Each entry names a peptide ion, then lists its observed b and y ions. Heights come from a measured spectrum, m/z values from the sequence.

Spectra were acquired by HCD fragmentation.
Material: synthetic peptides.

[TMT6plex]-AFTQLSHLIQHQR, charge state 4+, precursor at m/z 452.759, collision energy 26
1018.5541 Th, 2.1 y8
931.5220 Th, 2.1 y7
877.4981 Th, 5.4 b6
794.4631 Th, 29.0 y6
790.4661 Th, 6.5 b5
754.4100 Th, 1.1 y12++
684.8955 Th, 9.7 b10++
681.3791 Th, 35.5 y5
680.8759 Th, 4.3 y11++
677.3820 Th, 60.2 b4
630.3520 Th, 16.1 y10++
620.8662 Th, 11.8 b9++
568.2950 Th, 29.0 y4
566.3227 Th, 100.0 y9++
564.3242 Th, 17.2 b8++
549.3234 Th, 50.5 b3
545.3052 Th, 1.1 b12+++
509.7807 Th, 98.9 y8++
507.7821 Th, 12.9 b7++
503.2758 Th, 1.1 y12+++
502.6190 Th, 2.1 b11+++
466.2647 Th, 57.0 y7++
454.2530 Th, 3.2 y11+++
448.2757 Th, 86.0 b2
440.2365 Th, 35.5 y3
420.5704 Th, 2.1 y10+++
397.7352 Th, 10.8 y6++
377.8842 Th, 9.7 y9+++
341.1932 Th, 4.3 y5++
340.1895 Th, 17.2 y8+++
311.1789 Th, 9.7 y7+++
303.1775 Th, 21.5 y2
301.2073 Th, 26.9 b1
284.6512 Th, 2.1 y4++
220.6219 Th, 8.6 y3++
175.1190 Th, 9.7 y1

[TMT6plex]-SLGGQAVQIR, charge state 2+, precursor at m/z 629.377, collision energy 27
1083.6360 Th, 44.0 b9
970.5519 Th, 65.0 b8
941.5527 Th, 48.0 y9
842.4933 Th, 74.0 b7
828.4686 Th, 71.0 y8
771.4471 Th, 17.0 y7
743.4249 Th, 73.0 b6
714.4257 Th, 6.0 y6
672.3878 Th, 37.0 b5
586.3671 Th, 12.0 y5
544.3292 Th, 9.0 b4
515.3300 Th, 8.0 y4
487.3078 Th, 19.0 b3
430.2863 Th, 50.0 b2
416.2616 Th, 11.0 y3
317.2022 Th, 68.0 b1
288.2030 Th, 12.0 y2
175.1190 Th, 100.0 y1

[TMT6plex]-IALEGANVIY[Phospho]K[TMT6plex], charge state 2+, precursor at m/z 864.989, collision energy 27
1386.7231 Th, 33.0 y10
1353.7017 Th, 7.0 b10
1315.6860 Th, 24.0 y9
1202.6019 Th, 23.0 y8
1110.6720 Th, 31.0 b9
1073.5593 Th, 78.0 y7
1016.5379 Th, 17.0 y6
997.5880 Th, 37.0 b8
945.5008 Th, 44.0 y5
898.5195 Th, 25.0 b7
831.4579 Th, 20.0 y4
784.4766 Th, 37.0 b6
732.3895 Th, 43.0 y3
713.4395 Th, 21.0 b5
656.4180 Th, 100.0 b4
619.3054 Th, 40.0 y2
527.3754 Th, 56.0 b3
414.2914 Th, 57.0 b2
376.2757 Th, 67.0 y1
343.2543 Th, 89.0 b1

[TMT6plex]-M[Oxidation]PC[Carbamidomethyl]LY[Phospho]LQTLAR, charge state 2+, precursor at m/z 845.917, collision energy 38
1516.7142 Th, 4.0 b10
1314.6276 Th, 100.0 y10
1103.4868 Th, 4.0 b6
1057.5442 Th, 15.0 y8
990.4028 Th, 7.0 b5
944.4601 Th, 13.0 y7
747.3731 Th, 14.0 b4
701.4304 Th, 13.0 y6
657.8174 Th, 20.0 y10++
609.2911 Th, 5.0 y9++
588.3464 Th, 10.0 y5
460.2878 Th, 22.0 y4
377.2056 Th, 81.0 b1
359.2401 Th, 19.0 y3
246.1561 Th, 28.0 y2
175.1190 Th, 82.0 y1

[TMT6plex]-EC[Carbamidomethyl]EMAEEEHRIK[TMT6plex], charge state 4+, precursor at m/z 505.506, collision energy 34
850.3636 Th, 3.0 b5
779.3265 Th, 11.0 b4
750.8875 Th, 1.0 y10++
686.3662 Th, 18.0 y9++
648.2861 Th, 58.0 b3
620.8460 Th, 100.0 y8++
585.3275 Th, 58.0 y7++
520.8062 Th, 34.0 y6++
519.2435 Th, 25.0 b2
489.3598 Th, 3.0 y2
457.9132 Th, 2.0 y9+++
456.2849 Th, 12.0 y5++
414.2331 Th, 5.0 y8+++
391.7635 Th, 17.0 y4++
390.5540 Th, 1.0 y7+++
376.2757 Th, 6.0 y1
359.2128 Th, 8.0 b1
323.2341 Th, 2.0 y3++

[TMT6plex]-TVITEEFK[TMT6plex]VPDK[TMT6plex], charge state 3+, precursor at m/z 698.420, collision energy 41
1550.8831 Th, 2.0 y9
1320.7927 Th, 4.0 y7
1191.7501 Th, 1.0 y6
1049.5717 Th, 16.0 b7
1044.6818 Th, 2.0 y5
902.5032 Th, 24.0 b6
882.0214 Th, 3.0 y11++
859.4925 Th, 13.0 b11++
832.4872 Th, 10.0 y10++
775.9451 Th, 8.0 y9++
773.4606 Th, 17.0 b5
753.4526 Th, 16.0 b9++
725.4213 Th, 4.0 y8++
703.9184 Th, 43.0 b8++
687.4238 Th, 23.0 y4
660.9000 Th, 6.0 y7++
644.4180 Th, 14.0 b4
596.3787 Th, 11.0 y6++
588.3555 Th, 100.0 y3
543.3704 Th, 29.0 b3
522.8445 Th, 4.0 y5++
491.3027 Th, 7.0 y2
430.2863 Th, 42.0 b2
376.2757 Th, 83.0 y1
331.2179 Th, 43.0 b1

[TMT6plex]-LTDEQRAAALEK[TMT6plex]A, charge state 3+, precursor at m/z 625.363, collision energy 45
902.5508 Th, 16.0 y7
831.5137 Th, 21.0 y6
816.4301 Th, 15.0 b5
760.4766 Th, 24.0 y5
714.3882 Th, 7.0 b11++
688.3715 Th, 40.0 b4
658.3802 Th, 15.0 y10++
649.8669 Th, 3.0 b10++
593.8589 Th, 18.0 y9++
593.3249 Th, 10.0 b9++
576.3555 Th, 32.0 y3
559.3289 Th, 100.0 b3
486.7692 Th, 14.0 b6++
447.3128 Th, 45.0 y2
444.3019 Th, 17.0 b2
343.2543 Th, 38.0 b1

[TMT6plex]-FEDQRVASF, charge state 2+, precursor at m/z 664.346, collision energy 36
951.4531 Th, 8.0 y8
822.4105 Th, 7.0 y7
749.3668 Th, 11.0 b4
707.3835 Th, 84.0 y6
621.3082 Th, 100.0 b3
581.8063 Th, 5.0 b8++
579.3250 Th, 3.0 y5
538.2903 Th, 5.0 b7++
506.2812 Th, 21.0 b2
502.7718 Th, 3.0 b6++
453.2375 Th, 15.0 b5++
377.2386 Th, 14.0 b1
253.1183 Th, 11.0 y2
166.0863 Th, 9.0 y1

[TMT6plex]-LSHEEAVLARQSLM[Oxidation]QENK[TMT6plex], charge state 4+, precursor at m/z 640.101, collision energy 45
1179.6571 Th, 3.0 b9
1108.6200 Th, 3.0 b8
1091.5598 Th, 1.0 b17++
995.5359 Th, 5.0 b7
896.4675 Th, 9.0 b6
832.4701 Th, 4.0 b13++
831.4639 Th, 4.0 y12++
825.4304 Th, 13.0 b5
781.9297 Th, 1.0 y11++
775.9280 Th, 9.0 b12++
747.4199 Th, 12.0 y4
732.4120 Th, 5.0 b11++
696.3878 Th, 12.0 b4
668.3828 Th, 9.0 b10++
619.3613 Th, 21.0 y3
567.3452 Th, 56.0 b3
554.8137 Th, 2.0 b8++
517.6212 Th, 1.0 b12+++
498.2716 Th, 8.0 b7++
490.3187 Th, 40.0 y2
448.7374 Th, 46.0 b6++
445.9243 Th, 1.0 b10+++
430.2863 Th, 100.0 b2
413.2188 Th, 70.0 b5++
376.2757 Th, 31.0 y1
348.6975 Th, 68.0 b4++
343.2543 Th, 39.0 b1
284.1762 Th, 64.0 b3++

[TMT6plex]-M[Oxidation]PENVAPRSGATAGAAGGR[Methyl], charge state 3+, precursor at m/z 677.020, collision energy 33
920.9623 Th, 6.0 b18++
892.4515 Th, 2.0 b17++
889.4486 Th, 12.0 y11
887.4494 Th, 12.0 b6
863.9409 Th, 6.0 b16++
828.4223 Th, 9.0 b15++
826.9268 Th, 100.0 y18++
816.4123 Th, 6.0 b5
802.4166 Th, 8.0 y10
792.9037 Th, 4.0 b14++
778.4004 Th, 2.0 y17++
764.3930 Th, 2.0 b13++
717.3439 Th, 10.0 b4
713.8791 Th, 29.0 y16++
674.3580 Th, 5.0 y8
614.3213 Th, 3.0 b9++
607.3234 Th, 12.0 y14++
603.3010 Th, 10.0 b3
573.3104 Th, 4.0 y7
571.8049 Th, 11.0 y13++
570.8053 Th, 6.0 b8++
502.2732 Th, 4.0 y6
377.2056 Th, 55.0 b1
189.1346 Th, 9.0 y1

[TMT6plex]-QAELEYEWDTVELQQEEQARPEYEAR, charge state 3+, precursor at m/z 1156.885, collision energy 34
1612.2489 Th, 12.0 b24++
1556.2125 Th, 24.0 y25++
1547.7275 Th, 8.0 b23++
1456.1727 Th, 28.0 y23++
1399.6306 Th, 8.0 y22++
1393.6473 Th, 16.0 b9
1335.1094 Th, 28.0 y21++
1189.0564 Th, 28.0 y19++
1092.5410 Th, 64.0 b7
1038.5033 Th, 100.0 y17++
963.4985 Th, 32.0 b6
938.4452 Th, 8.0 y15++
873.9239 Th, 28.0 y14++
800.4351 Th, 64.0 b5
764.3574 Th, 56.0 y6
689.3233 Th, 12.0 y11++
671.3926 Th, 28.0 b4
624.8020 Th, 32.0 y10++
560.2807 Th, 36.0 y9++
558.3085 Th, 68.0 b3
538.2620 Th, 36.0 y4
429.2659 Th, 28.0 b2
358.2288 Th, 48.0 b1
246.1561 Th, 84.0 y2
175.1190 Th, 40.0 y1